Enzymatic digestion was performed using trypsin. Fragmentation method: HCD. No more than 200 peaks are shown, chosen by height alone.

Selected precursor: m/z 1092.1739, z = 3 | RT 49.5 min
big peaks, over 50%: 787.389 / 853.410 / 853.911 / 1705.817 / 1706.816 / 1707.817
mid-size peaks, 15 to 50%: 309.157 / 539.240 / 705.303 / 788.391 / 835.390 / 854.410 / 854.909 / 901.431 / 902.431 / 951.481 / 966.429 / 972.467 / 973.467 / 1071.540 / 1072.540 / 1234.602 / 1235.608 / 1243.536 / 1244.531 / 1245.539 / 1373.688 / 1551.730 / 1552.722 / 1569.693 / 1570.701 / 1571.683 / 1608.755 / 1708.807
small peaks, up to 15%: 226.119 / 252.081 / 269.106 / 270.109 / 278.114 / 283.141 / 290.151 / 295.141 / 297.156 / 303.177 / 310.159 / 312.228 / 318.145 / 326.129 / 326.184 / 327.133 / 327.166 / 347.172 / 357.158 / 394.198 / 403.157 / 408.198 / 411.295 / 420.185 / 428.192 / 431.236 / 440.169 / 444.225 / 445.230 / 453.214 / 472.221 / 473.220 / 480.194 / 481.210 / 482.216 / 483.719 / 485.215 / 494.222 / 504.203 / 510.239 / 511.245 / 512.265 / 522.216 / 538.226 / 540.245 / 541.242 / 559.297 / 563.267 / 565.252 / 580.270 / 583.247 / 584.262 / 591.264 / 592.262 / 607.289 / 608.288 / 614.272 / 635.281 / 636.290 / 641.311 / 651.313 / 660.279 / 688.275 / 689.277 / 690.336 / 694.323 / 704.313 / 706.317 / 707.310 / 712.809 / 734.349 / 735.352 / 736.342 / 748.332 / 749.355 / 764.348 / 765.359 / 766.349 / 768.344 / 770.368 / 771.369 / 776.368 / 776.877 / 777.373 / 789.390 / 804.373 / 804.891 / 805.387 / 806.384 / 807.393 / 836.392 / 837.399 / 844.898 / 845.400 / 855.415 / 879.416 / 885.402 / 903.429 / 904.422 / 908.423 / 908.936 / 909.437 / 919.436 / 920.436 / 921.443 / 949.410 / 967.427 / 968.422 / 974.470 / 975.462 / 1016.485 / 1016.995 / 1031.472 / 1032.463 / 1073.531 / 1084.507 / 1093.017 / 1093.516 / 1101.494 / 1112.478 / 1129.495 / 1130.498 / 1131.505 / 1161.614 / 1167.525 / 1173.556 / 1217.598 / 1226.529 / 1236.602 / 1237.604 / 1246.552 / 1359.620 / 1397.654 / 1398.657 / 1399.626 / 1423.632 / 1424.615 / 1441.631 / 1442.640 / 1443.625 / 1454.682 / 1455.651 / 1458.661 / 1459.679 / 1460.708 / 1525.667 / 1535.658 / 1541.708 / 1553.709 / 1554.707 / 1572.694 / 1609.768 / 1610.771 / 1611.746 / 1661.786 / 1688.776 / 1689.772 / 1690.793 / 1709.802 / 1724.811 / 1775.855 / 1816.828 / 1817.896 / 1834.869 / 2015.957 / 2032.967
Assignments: {"303.177": "y_2 +QR", "431.236": "y_3 +Q", "559.297": "y_4 +Q", "690.336": "y_5 +M", "787.389": "y_6 +P", "394.198": "y_6++", "901.431": "y_7 +N", "972.467": "y_8 +A", "1071.540": "y_9 +V", "1234.602": "y_10 +Y", "1397.654": "y_11 +Y", "1454.682": "y_12 +G", "1551.730": "y_13 +P", "776.368": "y_13++", "1608.755": "y_14 +G", "804.891": "y_14++", "1705.817": "y_15 +P", "853.410": "y_15++", "1016.485": "y_18++ +PTQ", "269.106": "b_2 +MH", "326.129": "b_3 +G", "440.169": "b_4 +N", "539.240": "b_5 +V", "764.348": "b_8 +PGA", "835.390": "b_9 +A", "966.429": "b_10 +M", "483.719": "b_10++", "1129.495": "b_11 +Y", "565.252": "b_11++", "1243.536": "b_12 +N", "1441.631": "b_14 +PT", "1569.693": "b_15 +Q", "770.368": "y_6-NH3", "1688.776": "y_15-NH3", "844.898": "y_15-NH3++", "1816.828": "y_16-NH3", "908.936": "y_16-NH3++", "1359.620": "y_25-H2O++", "522.216": "b_5-NH3", "949.410": "b_10-NH3", "1112.478": "b_11-NH3", "1423.632": "b_14-H2O", "1424.615": "b_14-NH3", "712.809": "b_14-NH3++", "1541.708": "b_29-H2O++", "511.245": "a_5", "807.393": "a_9", "1101.494": "a_11", "226.119": "int QP", "278.114": "int YN", "283.141": "int QPG", "297.156": "int PGAA", "309.157": "int PGPG", "318.145": "int PGY", "327.133": "int YY", "327.166": "int PTQ", "357.158": "int PMQ", "408.198": "int HGNV", "472.221": "int PGPGY", "480.194": "int AMYN", "481.210": "int PGYY", "485.215": "int PMQQ", "591.264": "int PGAAMY", "635.281": "int PGPGYY", "651.313": "int PGYYVA", "270.109": "b_2 M+1", "310.159": "int PGPG M+1", "473.220": "int PGPGY M+1", "482.216": "int PGYY M+1", "540.245": "b_5 M+1", "592.262": "int PGAAMY M+1", "636.290": "int PGPGYY M+1", "771.369": "y_6-NH3 M+1", "788.391": "y_6 M+1", "789.390": "y_6 M+2", "836.392": "b_9 M+1", "837.399": "b_9 M+2", "845.400": "y_15-NH3++ M+1", "853.911": "y_15++ M+1", "854.410": "y_15++ M+2", "854.909": "y_15++ M+3", "902.431": "y_7 M+1", "903.429": "y_7 M+2", "909.437": "y_16-NH3++ M+1", "967.427": "b_10 M+1", "968.422": "b_10 M+2", "973.467": "y_8 M+1", "974.470": "y_8 M+2", "1016.995": "y_18++ M+1", "1072.540": "y_9 M+1", "1130.498": "b_11 M+1", "1131.505": "b_11 M+2", "1235.608": "y_10 M+1", "1236.602": "y_10 M+2", "1237.604": "y_10 M+3", "1244.531": "b_12 M+1", "1245.539": "b_12 M+2", "1246.552": "b_12 M+3", "1398.657": "y_11 M+1", "1442.640": "b_14 M+1", "1552.722": "y_13 M+1", "1570.701": "b_15 M+1", "1609.768": "y_14 M+1", "1610.771": "y_14 M+2", "1689.772": "y_15-NH3 M+1", "1706.816": "y_15 M+1", "1707.817": "y_15 M+2", "1708.807": "y_15 M+3"}
Matches: {"MHGNVPGAAMYNPTQPGPGYYVANPMQQQR": "almost certain"}
Elemental formula: C142H212N42O42S3 | Theoretical neutral mass: 3273.4906 Da | Share of listed intensity explained: 75% | Bonds covered: 24 of 29